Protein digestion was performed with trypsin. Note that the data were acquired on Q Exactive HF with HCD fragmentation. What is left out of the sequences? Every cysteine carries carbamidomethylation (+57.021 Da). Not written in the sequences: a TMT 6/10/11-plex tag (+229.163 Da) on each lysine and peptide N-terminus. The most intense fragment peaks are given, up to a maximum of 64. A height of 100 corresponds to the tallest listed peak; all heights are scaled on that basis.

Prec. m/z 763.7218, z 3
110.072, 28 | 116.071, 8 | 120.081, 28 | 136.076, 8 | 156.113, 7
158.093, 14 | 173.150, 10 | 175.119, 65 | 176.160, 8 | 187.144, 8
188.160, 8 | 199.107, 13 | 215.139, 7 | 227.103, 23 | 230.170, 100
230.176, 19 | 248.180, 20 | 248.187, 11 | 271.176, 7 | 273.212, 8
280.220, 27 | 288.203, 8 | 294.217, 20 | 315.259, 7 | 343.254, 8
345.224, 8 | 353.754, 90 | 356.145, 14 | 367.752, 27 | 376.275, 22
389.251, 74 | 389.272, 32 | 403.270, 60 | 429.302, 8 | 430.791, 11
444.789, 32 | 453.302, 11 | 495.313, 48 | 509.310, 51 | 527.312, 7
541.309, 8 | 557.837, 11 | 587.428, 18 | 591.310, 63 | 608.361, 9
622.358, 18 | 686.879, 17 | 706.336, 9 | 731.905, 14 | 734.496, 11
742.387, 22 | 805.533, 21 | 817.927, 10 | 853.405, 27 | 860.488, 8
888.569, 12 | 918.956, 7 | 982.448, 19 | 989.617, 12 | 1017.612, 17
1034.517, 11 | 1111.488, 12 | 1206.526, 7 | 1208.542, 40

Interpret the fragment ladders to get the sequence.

Since the precursor at m/z 763.7218 has charge 3+, its neutral mass is 2288.144 Da.

In the y series, reading runs from the C-terminus and begins at water plus a proton (19.018):
y1 175.119: +156.101 = R
y2 288.203: +113.084 = L/I
y3 389.251: +101.048 = T
y5 591.310: +202.059 = possibly A + M, or D + S
y6 706.336: +115.026 = D
y7 853.405: +147.069 = F
y8 982.448: +129.043 = E
y9 1111.488: +129.040 = E
y10 1208.542: +97.054 = P
Subtract the last y ion from the whole peptide (MH+): 1080.61 = a gap, left open

b ions read from the N-terminal end; the starting point is a proton (1.007):
b1 587.428: +586.421 = K(+229.16) with the terminal +229.16
b2 734.496: +147.068 = F
b3 805.533: +71.037 = A

Given the precursor mass, the b ion at 805.533 and the y ion at 1208.542 break bonds that are 276.08 apart: possibly E + M(+15.99)

These steps get as far as KFA<gap 276.08>PEEFD<gap 202.059>TLR, leaving the gaps open. Each L may be isoleucine.

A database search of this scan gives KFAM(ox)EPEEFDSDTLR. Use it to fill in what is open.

M(ox)E accounts for the 276.08 gap (calc. 276.078).
SD accounts for the 202.059 gap (calc. 202.059).
Calculated mass 2288.140 Da; observed 2288.144 Da.

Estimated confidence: 0.99
Fragment ions:
175.119 → y(1)
288.203 → y(2)
389.251 → y(3)
591.310 → y(5)
706.336 → y(6)
853.405 → y(7)
982.448 → y(8)
1111.488 → y(9)
1208.542 → y(10)
587.428 → b(1)
294.217 → b(1)(2+)
734.496 → b(2)
367.752 → b(2)(2+)
805.533 → b(3)
403.270 → b(3)(2+)
541.309 → b(5)(2+)
158.093 → y(1)-NH3
271.176 → y(2)-NH3
888.569 → b(4)-CH4SO
1017.612 → b(5)-CH4SO
742.387 → precursor-CH4SO(3+)
356.145 → internal EPE
120.081 → immonium F
230.170 → whole tag